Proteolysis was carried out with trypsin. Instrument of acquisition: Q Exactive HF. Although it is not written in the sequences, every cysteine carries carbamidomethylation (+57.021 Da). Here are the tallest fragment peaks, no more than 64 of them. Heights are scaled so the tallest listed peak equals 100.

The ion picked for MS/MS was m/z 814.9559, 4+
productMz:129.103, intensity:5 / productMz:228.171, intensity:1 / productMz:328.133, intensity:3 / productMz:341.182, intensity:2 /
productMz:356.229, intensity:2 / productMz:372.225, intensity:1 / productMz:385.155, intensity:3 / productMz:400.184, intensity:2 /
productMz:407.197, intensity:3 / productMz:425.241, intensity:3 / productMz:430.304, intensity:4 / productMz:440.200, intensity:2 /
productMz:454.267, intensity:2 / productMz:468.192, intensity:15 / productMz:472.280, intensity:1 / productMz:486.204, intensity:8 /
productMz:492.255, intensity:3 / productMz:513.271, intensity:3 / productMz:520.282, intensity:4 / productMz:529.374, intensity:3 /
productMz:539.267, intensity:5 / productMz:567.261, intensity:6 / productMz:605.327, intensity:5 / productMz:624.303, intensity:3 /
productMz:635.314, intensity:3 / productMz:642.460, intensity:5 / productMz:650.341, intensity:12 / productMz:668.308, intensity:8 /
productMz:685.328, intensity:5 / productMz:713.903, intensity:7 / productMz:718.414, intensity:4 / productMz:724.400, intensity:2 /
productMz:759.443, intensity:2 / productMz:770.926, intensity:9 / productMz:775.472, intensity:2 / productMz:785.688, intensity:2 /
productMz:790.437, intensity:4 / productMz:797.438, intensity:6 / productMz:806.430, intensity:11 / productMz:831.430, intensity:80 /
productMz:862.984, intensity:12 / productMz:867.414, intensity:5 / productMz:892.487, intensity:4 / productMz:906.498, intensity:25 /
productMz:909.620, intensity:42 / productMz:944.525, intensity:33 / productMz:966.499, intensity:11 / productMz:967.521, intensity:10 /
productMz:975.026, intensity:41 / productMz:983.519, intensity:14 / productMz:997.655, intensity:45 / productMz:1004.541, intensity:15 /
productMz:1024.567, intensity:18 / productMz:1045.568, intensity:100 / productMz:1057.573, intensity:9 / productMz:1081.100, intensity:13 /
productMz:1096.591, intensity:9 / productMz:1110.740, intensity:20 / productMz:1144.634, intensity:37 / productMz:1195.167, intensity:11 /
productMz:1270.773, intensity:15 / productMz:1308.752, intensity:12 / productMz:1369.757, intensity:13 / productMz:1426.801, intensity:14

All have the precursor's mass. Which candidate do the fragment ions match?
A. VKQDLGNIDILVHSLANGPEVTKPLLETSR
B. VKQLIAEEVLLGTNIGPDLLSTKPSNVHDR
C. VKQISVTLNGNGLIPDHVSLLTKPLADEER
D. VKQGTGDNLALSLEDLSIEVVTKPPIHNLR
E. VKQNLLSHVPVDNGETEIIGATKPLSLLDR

The peptide is VKQDLGNIDILVHSLANGPEVTKPLLETSR (A).

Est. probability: 0.99
Matched peaks: y5+ = 605.327, y6+ = 718.414, y8++ = 472.280, y12+ = 1369.757, y13+ = 1426.801, y13++ = 713.903, y14++ = 770.926, y15++ = 806.430, y16++ = 862.984, y17++ = 906.498, y18++ = 975.026, y18+++ = 650.341, y19++ = 1024.567, y20++ = 1081.100, y22++ = 1195.167, b2+ = 228.171, b3+ = 356.229, b9+ = 983.519, b9++ = 492.255, b10+ = 1096.591, b12+ = 1308.752, b18++ = 944.525, b20++ = 1057.573, y7-H2O+ = 797.438, b9-NH3+ = 966.499, int(DLGN) = 400.184
Likely also present: NAGNCLSPAVIVGLLK, charge 2, m/z 813.46; its peaks: y4+ = 430.304, y5+ = 529.374, y6+ = 642.460, y9+ = 909.620